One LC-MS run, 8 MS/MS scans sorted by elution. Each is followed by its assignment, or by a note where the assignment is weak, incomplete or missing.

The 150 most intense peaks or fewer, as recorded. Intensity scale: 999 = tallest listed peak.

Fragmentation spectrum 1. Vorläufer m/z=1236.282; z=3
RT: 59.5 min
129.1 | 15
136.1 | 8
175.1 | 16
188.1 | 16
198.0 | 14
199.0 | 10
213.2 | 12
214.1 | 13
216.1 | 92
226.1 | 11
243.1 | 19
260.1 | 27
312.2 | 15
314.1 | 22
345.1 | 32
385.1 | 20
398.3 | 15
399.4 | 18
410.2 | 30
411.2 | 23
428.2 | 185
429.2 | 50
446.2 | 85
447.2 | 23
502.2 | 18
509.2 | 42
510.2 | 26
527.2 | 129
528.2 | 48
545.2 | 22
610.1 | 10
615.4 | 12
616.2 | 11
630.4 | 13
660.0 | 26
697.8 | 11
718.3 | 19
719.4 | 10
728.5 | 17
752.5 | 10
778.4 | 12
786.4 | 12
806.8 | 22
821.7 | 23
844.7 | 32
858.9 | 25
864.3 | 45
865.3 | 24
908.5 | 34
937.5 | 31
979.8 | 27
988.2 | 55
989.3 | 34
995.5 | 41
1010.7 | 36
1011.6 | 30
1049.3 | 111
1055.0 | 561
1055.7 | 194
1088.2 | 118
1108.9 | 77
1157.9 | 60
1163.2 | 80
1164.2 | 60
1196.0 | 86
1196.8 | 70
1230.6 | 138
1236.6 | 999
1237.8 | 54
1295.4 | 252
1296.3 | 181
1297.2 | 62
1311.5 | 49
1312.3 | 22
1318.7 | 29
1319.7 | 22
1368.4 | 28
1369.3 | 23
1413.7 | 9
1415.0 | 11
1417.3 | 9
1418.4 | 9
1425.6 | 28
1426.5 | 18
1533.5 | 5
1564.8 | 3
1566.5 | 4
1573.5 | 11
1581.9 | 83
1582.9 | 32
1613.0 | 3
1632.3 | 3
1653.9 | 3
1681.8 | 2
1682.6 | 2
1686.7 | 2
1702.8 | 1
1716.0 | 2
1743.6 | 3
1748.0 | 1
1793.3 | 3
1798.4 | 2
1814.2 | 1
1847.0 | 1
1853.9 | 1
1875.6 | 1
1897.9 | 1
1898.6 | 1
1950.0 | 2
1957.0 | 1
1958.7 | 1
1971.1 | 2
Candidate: NTETVPSQNNSGSSSPVFNFR[Deamidated]HPLLSPGGPQSPLR
Probability: 0.30
Alternative assignments: NTETVPSQNNSGSSSPVFN[Deamidated]FRHPLLSPGGPQSPLR - 0.25; NTETVPSQ[Deamidated]NNSGSSSPVFNFRHPLLSPGGPQSPLR - 0.15; NTETVPSQN[Deamidated]NSGSSSPVFNFRHPLLSPGGPQSPLR - 0.05
Same sequence; the site is what is uncertain.
Annotation for the first candidate: 175.1 (y1); 188.1 (a2); 198.0 (b2-H2O); 216.1 (b2); 345.1 (b3); 385.1 (y3); 428.2 (b4-H2O); 446.2 (b4); 447.2 (b4 isotope); 527.2 (b5-H2O); 545.2 (b5); 660.0 (y13++); 728.5 (y14++); 908.5 (y9); 937.5 (y17++); 995.5 (y10); 1049.3 (y30-H2O+++ or y30-NH3+++); 1055.0 (y30+++); 1088.2 (y31+++); 1196.0 (y22++); 1311.5 (y25++); 1318.7 (y13); 1319.7 (y13 isotope); 1425.6 (y27++); 1581.9 (y30++); 1686.7 (b17)

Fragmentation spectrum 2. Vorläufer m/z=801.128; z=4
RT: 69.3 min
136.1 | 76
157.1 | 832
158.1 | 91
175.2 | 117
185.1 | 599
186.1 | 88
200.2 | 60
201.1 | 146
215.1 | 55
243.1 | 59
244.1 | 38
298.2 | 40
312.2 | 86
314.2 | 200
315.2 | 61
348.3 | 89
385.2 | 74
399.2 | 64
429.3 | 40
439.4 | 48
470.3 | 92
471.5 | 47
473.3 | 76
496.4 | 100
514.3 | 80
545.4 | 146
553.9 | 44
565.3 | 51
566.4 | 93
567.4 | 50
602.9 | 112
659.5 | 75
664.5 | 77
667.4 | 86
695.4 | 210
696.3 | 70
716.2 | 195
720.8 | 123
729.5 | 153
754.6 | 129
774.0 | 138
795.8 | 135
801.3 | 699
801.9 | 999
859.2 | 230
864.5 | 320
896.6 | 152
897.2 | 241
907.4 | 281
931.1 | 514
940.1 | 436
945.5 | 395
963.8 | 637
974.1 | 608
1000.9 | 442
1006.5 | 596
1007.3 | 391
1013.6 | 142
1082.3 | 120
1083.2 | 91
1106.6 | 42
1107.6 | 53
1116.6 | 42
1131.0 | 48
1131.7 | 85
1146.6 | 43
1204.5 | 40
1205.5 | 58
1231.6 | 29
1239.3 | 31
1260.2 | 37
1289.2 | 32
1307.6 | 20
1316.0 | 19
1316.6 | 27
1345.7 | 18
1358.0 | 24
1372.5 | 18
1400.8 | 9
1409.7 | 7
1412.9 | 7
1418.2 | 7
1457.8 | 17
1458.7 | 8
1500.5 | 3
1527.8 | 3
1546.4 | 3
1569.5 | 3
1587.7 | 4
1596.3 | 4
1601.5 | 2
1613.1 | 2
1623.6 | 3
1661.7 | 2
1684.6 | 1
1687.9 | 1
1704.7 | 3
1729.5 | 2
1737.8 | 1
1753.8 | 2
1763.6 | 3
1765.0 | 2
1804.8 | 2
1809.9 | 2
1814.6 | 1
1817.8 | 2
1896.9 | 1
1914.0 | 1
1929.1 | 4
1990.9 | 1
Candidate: ALEAELDAQHLSETFDNIDNLS[Phospho]PKASHR
Probability: 0.90
Explained intensity: 52% | Bond coverage: 15 of 27 | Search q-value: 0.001 | Organism: Mus musculus
Annotation: 157.1 (a2 or y1-H2O); 175.2 (y1); 185.1 (b2); 200.2 (y3++); 312.2 (y2); 314.2 (b3); 348.3 (y6++); 385.2 (b4); 399.2 (y3); 439.4 (y8-H3PO4++); 470.3 (y4); 496.4 (y9-H3PO4++ or b5-H2O); 514.3 (b5); 545.4 (y9++); 553.9 (y10-H3PO4++); 602.9 (y10++); 659.5 (y11++); 667.4 (y12-H3PO4++); 695.4 (y6); 696.3 (y6 isotope); 774.0 (y13++); 859.2 (y22+++); 864.5 (y23-H3PO4+++); 907.4 (y24-H3PO4+++); 931.1 (y25-H3PO4+++); 940.1 (y24+++); 963.8 (y25+++); 974.1 (y26-H3PO4+++); 1013.6 (y18-H3PO4++); 1082.3 (y19-H3PO4++); 1106.6 (y10-H3PO4); 1131.0 (y19++); 1204.5 (y10); 1205.5 (b22-H3PO4++); 1239.3 (y22-H3PO4++)

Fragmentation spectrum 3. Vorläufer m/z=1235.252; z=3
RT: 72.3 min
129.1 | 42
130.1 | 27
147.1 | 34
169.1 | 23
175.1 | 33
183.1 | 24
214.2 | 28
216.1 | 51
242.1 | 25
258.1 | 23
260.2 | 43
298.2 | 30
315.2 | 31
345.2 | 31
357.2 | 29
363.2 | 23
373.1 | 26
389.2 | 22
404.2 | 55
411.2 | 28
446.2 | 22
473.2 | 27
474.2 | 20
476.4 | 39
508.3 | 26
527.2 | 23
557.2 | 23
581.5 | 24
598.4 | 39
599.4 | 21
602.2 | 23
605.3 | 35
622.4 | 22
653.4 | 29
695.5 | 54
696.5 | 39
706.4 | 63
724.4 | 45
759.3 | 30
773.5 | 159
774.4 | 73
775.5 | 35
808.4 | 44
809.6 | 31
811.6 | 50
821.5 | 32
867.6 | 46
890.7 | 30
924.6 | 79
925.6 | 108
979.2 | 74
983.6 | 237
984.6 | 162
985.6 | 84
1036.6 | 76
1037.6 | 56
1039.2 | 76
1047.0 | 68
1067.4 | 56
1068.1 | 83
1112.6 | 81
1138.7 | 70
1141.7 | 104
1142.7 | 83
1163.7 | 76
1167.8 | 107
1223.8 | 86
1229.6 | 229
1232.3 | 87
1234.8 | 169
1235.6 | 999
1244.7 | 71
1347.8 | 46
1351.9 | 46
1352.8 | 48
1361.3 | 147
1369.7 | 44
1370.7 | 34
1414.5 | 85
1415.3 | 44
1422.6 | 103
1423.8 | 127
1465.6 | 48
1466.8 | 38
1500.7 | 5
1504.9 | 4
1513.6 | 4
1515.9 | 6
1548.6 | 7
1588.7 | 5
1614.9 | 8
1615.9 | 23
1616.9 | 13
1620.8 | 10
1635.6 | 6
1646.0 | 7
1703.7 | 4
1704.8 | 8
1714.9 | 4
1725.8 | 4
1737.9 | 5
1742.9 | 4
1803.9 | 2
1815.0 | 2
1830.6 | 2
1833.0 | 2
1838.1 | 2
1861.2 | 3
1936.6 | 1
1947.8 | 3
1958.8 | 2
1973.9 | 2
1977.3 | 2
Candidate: VNTTEEENFKQ[Deamidated]HYIDLNEEEQEPLPAELCLK
Probability: 0.30
Alternative assignments: VNTTEEEN[Deamidated]FKQHYIDLNEEEQEPLPAELCLK - 0.30; VNTTEEENFKQHYIDLN[Deamidated]EEEQEPLPAELCLK - 0.30
Same sequence; the site is what is uncertain.
Organism: Mus musculus
Annotation for the first candidate: 129.1 (y1-H2O); 147.1 (y1); 214.2 (b2); 260.2 (y2); 298.2 (b3-NH3); 315.2 (b3); 345.2 (y3-H2O); 363.2 (y3); 476.4 (y4); 527.2 (b5-H2O); 605.3 (y5); 773.5 (y7); 774.4 (y7 isotope); 811.6 (b13++); 925.6 (b15++); 983.6 (y9); 984.6 (y9 isotope); 1039.2 (b17++); 1112.6 (y10); 1167.8 (b19++); 1223.8 (b20-H2O++ or y11-NH3); 1229.6 (precursor-H2O+++); 1232.3 (b20++); 1361.3 (b22++); 1369.7 (y12); 1370.7 (y12 isotope); 1515.9 (y25++); 1614.9 (b27++)

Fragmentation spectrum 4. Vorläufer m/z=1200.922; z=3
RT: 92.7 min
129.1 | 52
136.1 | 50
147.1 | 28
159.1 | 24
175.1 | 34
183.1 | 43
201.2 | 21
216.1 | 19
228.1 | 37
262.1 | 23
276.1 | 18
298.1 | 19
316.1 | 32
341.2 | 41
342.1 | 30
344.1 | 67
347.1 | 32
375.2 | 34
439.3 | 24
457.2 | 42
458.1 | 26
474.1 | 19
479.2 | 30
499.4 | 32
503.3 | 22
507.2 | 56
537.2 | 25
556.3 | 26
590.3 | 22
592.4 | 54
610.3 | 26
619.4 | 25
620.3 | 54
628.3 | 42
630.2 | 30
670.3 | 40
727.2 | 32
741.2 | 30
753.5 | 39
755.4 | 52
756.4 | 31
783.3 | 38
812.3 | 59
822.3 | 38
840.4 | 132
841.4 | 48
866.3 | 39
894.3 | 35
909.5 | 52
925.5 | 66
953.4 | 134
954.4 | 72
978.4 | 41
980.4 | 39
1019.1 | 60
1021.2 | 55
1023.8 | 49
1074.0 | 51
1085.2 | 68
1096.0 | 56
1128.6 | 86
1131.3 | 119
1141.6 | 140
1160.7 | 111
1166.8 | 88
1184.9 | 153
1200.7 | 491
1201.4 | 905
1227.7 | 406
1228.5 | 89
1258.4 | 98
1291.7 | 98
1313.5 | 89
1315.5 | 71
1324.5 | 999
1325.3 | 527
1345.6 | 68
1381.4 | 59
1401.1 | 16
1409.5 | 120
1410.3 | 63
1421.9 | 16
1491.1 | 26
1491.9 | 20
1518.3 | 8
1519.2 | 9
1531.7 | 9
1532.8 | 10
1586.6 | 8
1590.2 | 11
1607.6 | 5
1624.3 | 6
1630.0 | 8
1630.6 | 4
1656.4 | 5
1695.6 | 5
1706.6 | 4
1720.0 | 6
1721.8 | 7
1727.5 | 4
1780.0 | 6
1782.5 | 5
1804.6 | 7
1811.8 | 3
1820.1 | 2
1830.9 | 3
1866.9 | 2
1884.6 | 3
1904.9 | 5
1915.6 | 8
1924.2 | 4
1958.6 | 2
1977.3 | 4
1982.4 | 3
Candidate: LPMDYYGIPFAAPTALASRDGNLANNPYSGDVTK as its M+1 isotope
Probability: 0.50
Alternative assignments: LPMDYYGIPFAAPTALASRDGNLAN[Deamidated]NPYSGDVTK - 0.30; LPMDYYGIPFAAPTALASRDGN[Deamidated]LANNPYSGDVTK - 0.05
Organism: Mus musculus
Annotation for the first candidate: 129.1 (y1-H2O); 136.1 (imm(Y)); 147.1 (y1); 183.1 (a2); 347.1 (y3); 439.3 (b4-H2O); 457.2 (b4); 620.3 (b5); 783.3 (b6); 812.3 (a7); 822.3 (b7-H2O); 840.4 (b7); 841.4 (b7 isotope); 866.3 (y8); 925.5 (a8); 953.4 (b8); 954.4 (b8 isotope); 980.4 (y9); 1131.3 (y22++); 1166.8 (y23++); 1324.5 (y26++); 1409.5 (y28++)

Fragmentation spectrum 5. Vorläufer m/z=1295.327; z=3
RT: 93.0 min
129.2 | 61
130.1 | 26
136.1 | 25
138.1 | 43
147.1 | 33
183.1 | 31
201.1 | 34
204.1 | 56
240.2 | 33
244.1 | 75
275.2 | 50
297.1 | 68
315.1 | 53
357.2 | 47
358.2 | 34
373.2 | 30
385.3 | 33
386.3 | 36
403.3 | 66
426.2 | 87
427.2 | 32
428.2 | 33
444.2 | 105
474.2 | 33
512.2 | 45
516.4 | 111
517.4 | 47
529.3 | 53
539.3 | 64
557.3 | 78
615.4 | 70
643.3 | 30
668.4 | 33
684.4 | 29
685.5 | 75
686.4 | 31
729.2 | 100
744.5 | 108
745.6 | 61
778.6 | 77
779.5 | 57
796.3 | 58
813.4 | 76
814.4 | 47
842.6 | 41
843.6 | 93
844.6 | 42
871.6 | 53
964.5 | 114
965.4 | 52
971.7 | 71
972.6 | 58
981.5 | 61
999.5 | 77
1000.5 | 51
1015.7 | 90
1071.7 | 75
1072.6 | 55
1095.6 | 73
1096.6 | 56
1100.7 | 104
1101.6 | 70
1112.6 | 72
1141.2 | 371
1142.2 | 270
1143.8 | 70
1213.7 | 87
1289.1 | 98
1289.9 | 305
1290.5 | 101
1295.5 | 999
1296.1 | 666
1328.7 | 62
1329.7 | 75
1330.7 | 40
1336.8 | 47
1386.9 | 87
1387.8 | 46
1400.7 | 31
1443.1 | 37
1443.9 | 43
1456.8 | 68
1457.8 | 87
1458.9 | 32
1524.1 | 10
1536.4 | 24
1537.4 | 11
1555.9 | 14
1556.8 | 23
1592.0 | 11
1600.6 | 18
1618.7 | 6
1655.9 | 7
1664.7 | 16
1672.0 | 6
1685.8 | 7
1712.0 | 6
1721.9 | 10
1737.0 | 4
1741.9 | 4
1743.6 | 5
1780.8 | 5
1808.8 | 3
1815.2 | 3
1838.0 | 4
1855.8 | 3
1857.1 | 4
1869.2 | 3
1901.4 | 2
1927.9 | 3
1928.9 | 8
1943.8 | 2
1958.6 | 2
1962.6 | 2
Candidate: EANELQQWITEKEAALTNEEVGADLEQ[Deamidated]VEVLQKK
Probability: 0.40
Alternative assignments: EANELQQWITEKEAALTN[Deamidated]EEVGADLEQVEVLQKK - 0.15; EANELQQWITEKEAALTNEEVGADLEQVEVLQKK as its M+1 isotope - 0.15
Annotation for the first candidate: 147.1 (y1); 183.1 (b2-H2O); 201.1 (b2); 275.2 (y2); 297.1 (b3-H2O); 315.1 (b3); 385.3 (y3-H2O); 386.3 (y3-NH3); 403.3 (y3); 426.2 (b4-H2O); 444.2 (b4); 516.4 (y4); 517.4 (y4 isotope); 529.3 (a5); 539.3 (b5-H2O); 557.3 (b5); 615.4 (y5); 668.4 (b6-NH3); 685.5 (b6); 686.4 (b6 isotope); 744.5 (y6); 745.6 (y6 isotope); 796.3 (b7-NH3); 813.4 (b7); 814.4 (b7 isotope); 843.6 (y7); 844.6 (y7 isotope); 871.6 (b15++); 964.5 (y17++); 972.6 (y8); 981.5 (b8-H2O); 999.5 (b8); 1000.5 (b8 isotope); 1015.7 (y18++); 1095.6 (b9-NH3); 1096.6 (b9-NH3 isotope); 1101.6 (y9); 1112.6 (b9); 1213.7 (b10); 1329.7 (y11); 1330.7 (y11 isotope); 1386.9 (y25++); 1400.7 (y12); 1456.8 (b26++); 1457.8 (y13); 1458.9 (y13 isotope); 1536.4 (y27++); 1556.8 (y14); 1600.6 (y28++); 1664.7 (y29++); 1741.9 (b15); 1928.9 (y17)

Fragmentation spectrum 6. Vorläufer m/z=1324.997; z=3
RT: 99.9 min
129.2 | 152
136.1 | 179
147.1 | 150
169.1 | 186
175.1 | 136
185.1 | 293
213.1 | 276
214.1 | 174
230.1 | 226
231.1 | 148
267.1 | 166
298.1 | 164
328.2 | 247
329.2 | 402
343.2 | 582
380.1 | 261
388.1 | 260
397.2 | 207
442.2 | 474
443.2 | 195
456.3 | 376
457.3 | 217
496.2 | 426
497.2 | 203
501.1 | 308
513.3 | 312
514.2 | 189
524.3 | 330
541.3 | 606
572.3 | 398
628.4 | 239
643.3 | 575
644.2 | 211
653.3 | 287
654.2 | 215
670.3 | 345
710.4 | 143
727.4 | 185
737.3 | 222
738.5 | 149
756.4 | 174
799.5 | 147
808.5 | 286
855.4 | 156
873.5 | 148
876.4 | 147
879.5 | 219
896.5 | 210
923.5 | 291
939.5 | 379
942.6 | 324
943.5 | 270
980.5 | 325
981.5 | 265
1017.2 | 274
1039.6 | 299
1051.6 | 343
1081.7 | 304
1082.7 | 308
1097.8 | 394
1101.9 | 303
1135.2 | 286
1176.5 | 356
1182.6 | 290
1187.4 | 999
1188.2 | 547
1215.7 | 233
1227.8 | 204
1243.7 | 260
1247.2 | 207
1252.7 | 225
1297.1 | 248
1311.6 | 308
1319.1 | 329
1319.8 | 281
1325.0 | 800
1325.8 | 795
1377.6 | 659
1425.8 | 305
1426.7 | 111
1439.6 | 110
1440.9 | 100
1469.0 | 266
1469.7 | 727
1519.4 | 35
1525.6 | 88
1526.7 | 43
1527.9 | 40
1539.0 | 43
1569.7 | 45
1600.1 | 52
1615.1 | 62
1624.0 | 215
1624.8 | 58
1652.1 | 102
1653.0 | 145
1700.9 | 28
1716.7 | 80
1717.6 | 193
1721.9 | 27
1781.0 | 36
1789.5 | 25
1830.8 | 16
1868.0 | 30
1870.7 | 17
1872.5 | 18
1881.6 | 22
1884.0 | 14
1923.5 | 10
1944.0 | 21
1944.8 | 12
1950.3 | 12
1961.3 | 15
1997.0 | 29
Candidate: LVDNVEGPVISSN[Deamidated]GSMPLMFRGEEVVEFPQEELPVK
Probability: 0.80
Annotation: 129.2 (y1-H2O); 147.1 (y1); 185.1 (a2); 213.1 (b2); 328.2 (b3); 343.2 (y3); 442.2 (b4); 443.2 (b4 isotope); 456.3 (y4); 513.3 (a5); 541.3 (b5); 653.3 (b6-NH3); 670.3 (b6); 710.4 (b7-NH3); 727.4 (b7); 923.5 (b9); 939.5 (y8); 1101.9 (y30+++); 1182.6 (a12); 1187.4 (y20++); 1215.7 (y10); 1243.7 (y21-H2O++); 1252.7 (y21++); 1319.1 (precursor-H2O+++); 1425.8 (y25++); 1469.0 (y26++); 1469.7 (b15); 1624.0 (y29++); 1652.1 (y30++); 1716.7 (y31++); 1868.0 (y16-NH3)

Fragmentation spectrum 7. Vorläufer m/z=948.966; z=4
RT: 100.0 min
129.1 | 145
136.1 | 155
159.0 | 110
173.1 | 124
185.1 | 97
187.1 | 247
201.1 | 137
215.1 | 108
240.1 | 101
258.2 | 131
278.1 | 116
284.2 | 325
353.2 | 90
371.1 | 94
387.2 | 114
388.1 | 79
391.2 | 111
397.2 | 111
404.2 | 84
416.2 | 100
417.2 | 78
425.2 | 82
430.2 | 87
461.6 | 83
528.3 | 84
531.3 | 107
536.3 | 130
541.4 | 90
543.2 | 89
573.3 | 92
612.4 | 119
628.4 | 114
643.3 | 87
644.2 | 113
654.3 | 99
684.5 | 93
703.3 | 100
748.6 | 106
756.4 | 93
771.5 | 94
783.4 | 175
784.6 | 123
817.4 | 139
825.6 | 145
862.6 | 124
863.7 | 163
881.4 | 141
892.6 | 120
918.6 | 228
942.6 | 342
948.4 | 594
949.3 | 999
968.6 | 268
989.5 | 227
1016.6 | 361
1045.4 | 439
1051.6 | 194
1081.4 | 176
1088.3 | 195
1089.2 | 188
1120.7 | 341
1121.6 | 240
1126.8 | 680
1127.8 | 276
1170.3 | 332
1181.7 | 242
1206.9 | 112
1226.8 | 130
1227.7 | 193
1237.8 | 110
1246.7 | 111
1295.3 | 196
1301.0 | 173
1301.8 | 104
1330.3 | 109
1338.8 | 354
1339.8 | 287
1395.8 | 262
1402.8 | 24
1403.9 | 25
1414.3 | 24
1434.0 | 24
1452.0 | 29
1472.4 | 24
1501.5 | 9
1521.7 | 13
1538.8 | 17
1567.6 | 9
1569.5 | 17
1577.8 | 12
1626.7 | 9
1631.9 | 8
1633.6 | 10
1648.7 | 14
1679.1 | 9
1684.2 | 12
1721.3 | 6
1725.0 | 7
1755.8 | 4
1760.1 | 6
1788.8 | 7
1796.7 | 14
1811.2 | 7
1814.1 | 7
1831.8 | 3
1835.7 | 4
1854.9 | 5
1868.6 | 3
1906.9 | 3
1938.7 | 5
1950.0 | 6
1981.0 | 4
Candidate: LSTIDESGSILSDISFDKTDESLDWDSSLVKNFK as its M+1 isotope
Probability: 0.98
Explained intensity: 33% | Bond coverage: 14 of 33 | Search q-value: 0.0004 | Organism: Mus musculus
Annotation: 129.1 (y1-H2O); 159.0 (imm(W)); 173.1 (a2); 201.1 (b2); 284.2 (b3-H2O); 387.2 (a4); 391.2 (y3-NH3); 397.2 (b4-H2O); 536.3 (y4); 612.4 (y10++); 748.6 (y6); 942.6 (y16++); 968.6 (y25+++); 1016.6 (y27+++); 1045.4 (y28+++); 1088.3 (y29+++); 1126.8 (y30+++); 1227.7 (b23++); 1237.8 (y21++); 1295.3 (y22++); 1338.8 (y23++ or y11); 1403.9 (a14); 1434.0 (y12-H2O); 1452.0 (y25++); 1538.8 (y13); 1796.7 (y32++)

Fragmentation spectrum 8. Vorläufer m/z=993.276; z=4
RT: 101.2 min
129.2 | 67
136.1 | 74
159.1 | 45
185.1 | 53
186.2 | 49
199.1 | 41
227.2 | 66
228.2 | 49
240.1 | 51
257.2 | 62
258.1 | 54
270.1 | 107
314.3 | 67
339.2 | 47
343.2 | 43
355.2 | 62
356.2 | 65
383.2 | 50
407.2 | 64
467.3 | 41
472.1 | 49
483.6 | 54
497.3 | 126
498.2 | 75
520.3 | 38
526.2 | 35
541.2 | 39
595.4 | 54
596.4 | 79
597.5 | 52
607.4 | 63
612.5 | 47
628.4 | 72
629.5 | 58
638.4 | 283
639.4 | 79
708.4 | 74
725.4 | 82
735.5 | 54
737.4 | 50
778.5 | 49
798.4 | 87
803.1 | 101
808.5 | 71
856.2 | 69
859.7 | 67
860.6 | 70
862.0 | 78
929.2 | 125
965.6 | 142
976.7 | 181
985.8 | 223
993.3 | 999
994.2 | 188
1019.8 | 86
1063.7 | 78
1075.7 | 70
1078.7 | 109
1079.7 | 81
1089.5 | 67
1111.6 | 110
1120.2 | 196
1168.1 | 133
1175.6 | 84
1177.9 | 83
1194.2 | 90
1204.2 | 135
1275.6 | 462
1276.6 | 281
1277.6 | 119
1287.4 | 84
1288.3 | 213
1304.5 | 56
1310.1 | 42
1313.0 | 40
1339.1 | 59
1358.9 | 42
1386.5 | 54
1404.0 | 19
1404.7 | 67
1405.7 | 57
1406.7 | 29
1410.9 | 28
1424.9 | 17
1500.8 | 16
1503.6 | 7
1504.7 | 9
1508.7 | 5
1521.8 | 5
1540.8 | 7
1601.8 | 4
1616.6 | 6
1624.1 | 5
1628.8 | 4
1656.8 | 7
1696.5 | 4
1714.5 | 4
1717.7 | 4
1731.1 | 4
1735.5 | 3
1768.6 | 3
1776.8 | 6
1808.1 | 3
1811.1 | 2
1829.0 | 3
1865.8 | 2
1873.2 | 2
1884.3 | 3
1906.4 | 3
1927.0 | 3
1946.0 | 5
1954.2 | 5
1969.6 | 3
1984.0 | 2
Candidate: QQVQQLQILLLQAHGGTLPGDINVEPSENLQSLMEK as its M+1 isotope
Probability: 0.90
Explained intensity: 33% | Bond coverage: 12 of 35 | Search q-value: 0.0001 | Organism: Mus musculus
Annotation: 240.1 (b2-NH3); 257.2 (b2); 339.2 (b3-NH3); 356.2 (b3); 407.2 (y3); 467.3 (b4-NH3); 520.3 (y4); 607.4 (y5); 612.5 (b5); 638.4 (y11++); 708.4 (b6-NH3); 725.4 (b6); 735.5 (y6); 929.2 (b17++); 976.7 (b18-H2O++); 985.8 (b18++); 1120.2 (b21++ or y31+++); 1168.1 (b22-NH3++ or b22-H2O++); 1275.6 (y11); 1276.6 (y11 isotope); 1404.7 (y12); 1405.7 (y12 isotope)

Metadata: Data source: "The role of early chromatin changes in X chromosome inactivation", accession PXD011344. The sample analysed here came from Mus musculus. Sample conditions: strain: TX1072 female embryonic stem cell line or derived clone; material: embryonic stem cell nuclear extract; extract: anti-FLAG immunoprecipitation, on-bead digest. Digestion enzyme: trypsin. Spectra were acquired by HCD fragmentation; the instrument was Orbitrap Fusion. MS2 resolution: low (0.5 m/z tolerance).